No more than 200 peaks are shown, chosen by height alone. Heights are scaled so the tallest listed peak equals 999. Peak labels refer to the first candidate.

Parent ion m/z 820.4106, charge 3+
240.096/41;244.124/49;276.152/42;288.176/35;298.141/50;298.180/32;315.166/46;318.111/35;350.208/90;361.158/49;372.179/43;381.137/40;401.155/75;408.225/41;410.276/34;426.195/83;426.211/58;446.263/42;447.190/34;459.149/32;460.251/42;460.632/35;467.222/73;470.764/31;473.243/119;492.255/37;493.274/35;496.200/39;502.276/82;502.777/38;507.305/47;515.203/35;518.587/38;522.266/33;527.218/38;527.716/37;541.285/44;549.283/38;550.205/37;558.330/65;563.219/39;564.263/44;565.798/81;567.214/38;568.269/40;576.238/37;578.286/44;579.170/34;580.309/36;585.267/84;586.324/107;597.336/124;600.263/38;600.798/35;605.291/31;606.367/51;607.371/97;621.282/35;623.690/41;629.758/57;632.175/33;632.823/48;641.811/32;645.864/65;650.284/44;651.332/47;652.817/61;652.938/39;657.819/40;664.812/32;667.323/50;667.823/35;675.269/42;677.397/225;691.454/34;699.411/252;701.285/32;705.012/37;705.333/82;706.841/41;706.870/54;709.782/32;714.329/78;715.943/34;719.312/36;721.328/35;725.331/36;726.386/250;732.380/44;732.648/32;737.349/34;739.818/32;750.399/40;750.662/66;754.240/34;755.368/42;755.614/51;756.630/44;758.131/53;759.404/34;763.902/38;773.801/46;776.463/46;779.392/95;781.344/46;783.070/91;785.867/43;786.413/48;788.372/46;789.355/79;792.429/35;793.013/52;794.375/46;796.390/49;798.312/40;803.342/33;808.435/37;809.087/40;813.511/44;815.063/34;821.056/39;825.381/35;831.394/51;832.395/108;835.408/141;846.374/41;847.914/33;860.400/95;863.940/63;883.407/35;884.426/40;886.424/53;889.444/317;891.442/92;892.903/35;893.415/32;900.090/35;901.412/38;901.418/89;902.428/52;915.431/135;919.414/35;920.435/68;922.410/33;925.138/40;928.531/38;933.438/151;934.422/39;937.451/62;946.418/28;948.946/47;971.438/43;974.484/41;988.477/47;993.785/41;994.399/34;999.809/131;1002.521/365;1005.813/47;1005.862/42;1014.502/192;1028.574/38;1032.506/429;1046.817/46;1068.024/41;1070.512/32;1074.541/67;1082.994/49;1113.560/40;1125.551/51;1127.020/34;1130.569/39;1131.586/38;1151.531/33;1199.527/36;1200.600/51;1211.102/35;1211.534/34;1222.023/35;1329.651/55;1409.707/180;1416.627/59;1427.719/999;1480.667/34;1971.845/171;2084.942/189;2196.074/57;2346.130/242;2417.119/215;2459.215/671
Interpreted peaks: 276.152 -> y2 +EK, 597.336 -> y5 +AHL, 726.386 -> y6 +E, 889.444 -> y7 +Y, 1002.521 -> y8 +L, 1130.569 -> y9 +Q, 565.798 -> y9^2, 1427.719 -> y12 +PAE, 763.902 -> y13^2 +V, 937.451 -> y16^2 +MDT, 2346.130 -> y20, 473.243 -> b4, 586.324 -> b5 +L, 832.395 -> b7 +MD, 933.438 -> b8 +T, 1032.506 -> b9 +V, 1200.600 -> b11 +PA, 1329.651 -> b12 +E, 580.309 -> y5-17, 1113.560 -> y9-17, 1409.707 -> y12-18, 915.431 -> b8-18, 1014.502 -> b9-18, 558.330 -> a5, 2459.215 -> precursor, 298.141 -> internal PAE, 447.190 -> internal MDTV, 719.312 -> internal PFDLMD
Sequences that fit:
* IPFDLMDTVPAEQLYEAHLEK (confident, 99%)
Modified residues: none
Molecular formula: C112H171N25O35S
Error: +0.4 ppm
Share of listed intensity explained: 37%
Cleavages seen: 13 of 20
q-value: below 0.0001

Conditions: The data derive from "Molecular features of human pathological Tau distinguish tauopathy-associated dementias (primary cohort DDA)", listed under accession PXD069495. Biological source: Homo sapiens. Sample conditions: material: cerebral cortex; clinical group: chronic traumatic encephalopathy; extract: sarkosyl-insoluble fraction. Protein digestion was performed with trypsin. Data were collected on timsTOF Pro.